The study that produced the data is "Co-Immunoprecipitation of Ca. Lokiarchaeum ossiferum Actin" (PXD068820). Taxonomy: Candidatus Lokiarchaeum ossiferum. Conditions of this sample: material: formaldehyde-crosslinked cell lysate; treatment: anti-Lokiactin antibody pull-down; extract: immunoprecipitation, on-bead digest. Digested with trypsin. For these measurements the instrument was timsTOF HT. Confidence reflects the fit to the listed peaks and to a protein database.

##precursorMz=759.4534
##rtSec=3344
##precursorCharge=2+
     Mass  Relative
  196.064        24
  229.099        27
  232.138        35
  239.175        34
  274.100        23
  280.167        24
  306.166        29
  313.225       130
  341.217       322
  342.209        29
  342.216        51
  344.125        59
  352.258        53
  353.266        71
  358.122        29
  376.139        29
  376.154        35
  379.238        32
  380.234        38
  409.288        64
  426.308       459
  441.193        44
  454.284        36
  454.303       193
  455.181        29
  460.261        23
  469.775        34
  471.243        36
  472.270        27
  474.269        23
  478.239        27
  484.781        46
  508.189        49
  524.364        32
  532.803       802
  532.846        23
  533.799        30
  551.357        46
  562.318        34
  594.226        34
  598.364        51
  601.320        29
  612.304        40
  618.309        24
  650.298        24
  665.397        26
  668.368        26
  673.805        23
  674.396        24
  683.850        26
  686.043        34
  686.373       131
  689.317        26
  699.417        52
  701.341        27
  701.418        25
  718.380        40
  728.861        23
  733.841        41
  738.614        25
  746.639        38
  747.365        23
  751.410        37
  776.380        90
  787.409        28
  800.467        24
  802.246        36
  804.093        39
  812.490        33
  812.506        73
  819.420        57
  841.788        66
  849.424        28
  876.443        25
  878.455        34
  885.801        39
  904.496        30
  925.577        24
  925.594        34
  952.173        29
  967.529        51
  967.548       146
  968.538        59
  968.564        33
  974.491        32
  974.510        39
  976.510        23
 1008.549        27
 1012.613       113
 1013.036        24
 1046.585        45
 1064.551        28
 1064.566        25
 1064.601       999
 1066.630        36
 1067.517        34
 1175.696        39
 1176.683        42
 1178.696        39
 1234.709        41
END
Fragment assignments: 686.373 y6 | 967.548 y9 | 1064.601 y10 | 532.803 y10²⁺ | 1234.709 y12 | 674.396 y13²⁺ | 341.217 b4 | 454.303 b5 | 551.357 b6 | 668.368 y6-H2O | 1046.585 y10-H2O | 665.397 y13-H2O²⁺ | 313.225 a4 | 426.308 a5
Sequences that fit:
  LGIGLPPAIPVDEVK [90%]
Formula: C71H120N16O20 | Share of listed intensity explained: 52% | Cleavages seen: 6 of 14 | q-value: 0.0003 | Source protein: H(2):CoB-CoM heterodisulfide,ferredoxin reductase subunit C (NEF87_001641, A0ABY6HPB4) | Protein's organism: Candidatus Lokiarchaeum | Order not fixed by the main ion series: L1-G2, P7-I9, P10-K15